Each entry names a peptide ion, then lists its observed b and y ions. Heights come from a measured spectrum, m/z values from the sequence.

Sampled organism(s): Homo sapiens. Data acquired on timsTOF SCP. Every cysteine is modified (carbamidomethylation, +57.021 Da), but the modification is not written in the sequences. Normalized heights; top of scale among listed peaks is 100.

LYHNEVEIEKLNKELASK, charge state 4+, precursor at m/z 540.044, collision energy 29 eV
<peaks>
234.145 [100%] = y2
414.214 [27%] = b3
418.266 [85%] = y4
515.816 [58%] = y9^2
528.257 [44%] = b4
547.309 [84%] = y5
657.299 [56%] = b5
675.404 [23%] = y6
701.401 [61%] = y12^2
</peaks>

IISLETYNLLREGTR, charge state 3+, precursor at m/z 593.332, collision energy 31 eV
<peaks>
314.207 [4%] = b3
561.307 [22%] = y9^2
611.831 [33%] = y10^2
658.882 [27%] = b11^2
676.352 [25%] = y11^2
731.416 [14%] = y6
732.894 [30%] = y12^2
776.410 [100%] = y13^2
832.952 [15%] = y14^2
</peaks>

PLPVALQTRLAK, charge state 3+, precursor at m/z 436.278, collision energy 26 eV
<peaks>
450.785 [78%] = y8^2
478.302 [14%] = b5
487.335 [39%] = y4
500.319 [51%] = y9^2
548.846 [42%] = y10^2
588.383 [18%] = y5
716.441 [41%] = y6
829.525 [100%] = y7
900.562 [14%] = y8
999.631 [32%] = y9
</peaks>

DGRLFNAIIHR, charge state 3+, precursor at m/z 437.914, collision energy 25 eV
<peaks>
213.135 [56%] = y3^2
305.195 [65%] = y5^2
329.157 [61%] = b3
425.262 [100%] = y3
442.241 [46%] = b4
444.240 [62%] = b8^2
538.346 [88%] = y4
589.309 [40%] = b5
609.383 [53%] = y5
703.352 [69%] = b6
723.426 [16%] = y6
774.389 [53%] = b7
</peaks>

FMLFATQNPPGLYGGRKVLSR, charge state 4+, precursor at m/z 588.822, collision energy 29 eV
<peaks>
279.116 [39%] = b2
375.235 [22%] = y3
379.753 [29%] = y6^2
392.200 [26%] = b3
474.303 [14%] = y4
518.307 [33%] = y9^2
539.269 [28%] = b4
574.849 [38%] = y10^2
602.398 [17%] = y5
603.359 [12%] = y11^2
610.306 [21%] = b5
651.886 [100%] = y12^2
700.412 [34%] = y13^2
711.353 [24%] = b6
757.434 [66%] = y14^2
839.412 [18%] = b7
872.542 [16%] = y8
1035.606 [17%] = y9
</peaks>

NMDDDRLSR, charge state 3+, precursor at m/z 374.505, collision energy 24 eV
<peaks>
262.151 [31%] = y2
266.172 [42%] = y4^2
323.685 [42%] = y5^2
375.235 [38%] = y3
381.199 [55%] = y6^2
438.712 [100%] = y7^2
504.232 [18%] = y8^2
761.390 [24%] = y6
</peaks>